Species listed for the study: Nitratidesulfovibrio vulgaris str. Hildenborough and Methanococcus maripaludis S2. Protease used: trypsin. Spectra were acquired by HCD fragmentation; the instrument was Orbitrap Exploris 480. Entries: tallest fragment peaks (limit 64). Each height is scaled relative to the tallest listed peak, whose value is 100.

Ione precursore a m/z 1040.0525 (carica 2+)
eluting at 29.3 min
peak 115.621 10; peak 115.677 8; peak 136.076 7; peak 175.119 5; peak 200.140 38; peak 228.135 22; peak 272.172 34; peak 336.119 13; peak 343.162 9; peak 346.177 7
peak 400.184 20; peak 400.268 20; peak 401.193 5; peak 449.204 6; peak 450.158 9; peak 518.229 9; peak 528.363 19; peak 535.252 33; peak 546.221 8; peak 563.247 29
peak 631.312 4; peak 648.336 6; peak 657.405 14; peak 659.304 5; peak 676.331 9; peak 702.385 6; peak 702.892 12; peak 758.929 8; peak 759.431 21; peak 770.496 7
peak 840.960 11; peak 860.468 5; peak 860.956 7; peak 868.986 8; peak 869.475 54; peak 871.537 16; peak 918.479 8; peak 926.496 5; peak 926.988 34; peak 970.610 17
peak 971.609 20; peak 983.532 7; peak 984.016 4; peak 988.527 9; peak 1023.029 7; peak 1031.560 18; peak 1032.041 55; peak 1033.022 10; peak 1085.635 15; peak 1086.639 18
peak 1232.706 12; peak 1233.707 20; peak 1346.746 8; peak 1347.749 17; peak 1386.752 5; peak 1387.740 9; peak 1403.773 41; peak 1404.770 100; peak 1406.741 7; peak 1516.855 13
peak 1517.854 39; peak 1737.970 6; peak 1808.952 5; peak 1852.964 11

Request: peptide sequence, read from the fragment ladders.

Charge 2+ and m/z 1040.0525 put the neutral mass of the precursor at 2078.090 Da.

y fragments, read from the C-terminus, starting with one water and one proton (19.018):
y1 175.119: +156.101 = R
y2 272.172: +97.053 = P
y3 400.268: +128.096 = K
y4 528.363: +128.095 = K
y5 657.405: +129.042 = E
y6 770.496: +113.091 = L/I
y7 871.537: +101.041 = T
y8 970.610: +99.073 = V
y9 1085.635: +115.025 = D
y10 1232.706: +147.071 = F
y11 1346.746: +114.040 = N
y12 1403.773: +57.027 = G
y13 1516.855: +113.082 = L/I
Delta mass, final y ion to intact peptide (MH+): 562.24 = residues not identified by this step

Beginning at a proton (1.007), read the b ions from the N-terminus:
b2 228.135: +227.128 = a gap, perhaps A + R, or L/I + N, or Q + V
b3 343.162: +115.027 = D
b4 400.184: +57.022 = G
b5 563.247: +163.063 = Y
b6 676.331: +113.084 = L/I

Result: <227.128>DGYLGNFDVTLEKKPR, incomplete where a mass is shown. Mass does not tell L from I, so L stands for either.

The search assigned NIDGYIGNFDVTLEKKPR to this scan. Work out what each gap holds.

NI weighs 227.127, for the gap of 227.128.
Whole peptide: calculated 2078.080 Da, measured 2078.090.

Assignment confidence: 99%
Interpreted peaks: 136.076 is Imm-Y | 175.119 is y1 | 200.140 is a2 | 228.135 is b2 | 272.172 is y2 | 336.119 is internal DGY | 343.162 is b3 | 400.184 is b4 | 400.268 is y3 | 449.204 is internal IDGY | 528.363 is y4 | 535.252 is a5 | 546.221 is b5-NH3 | 563.247 is b5 | 648.336 is a6 | 657.405 is y5 | 659.304 is b6-NH3 | 676.331 is b6 | 702.385 is y12++ | 758.929 is y13++ | 770.496 is y6 | 871.537 is y7 | 970.610 is y8 | 971.609 is y8 M+1 | 1085.635 is y9 | 1086.639 is y9 M+1 | 1232.706 is y10 | 1346.746 is y11 | 1386.752 is y12-NH3 | 1403.773 is y12 | 1516.855 is y13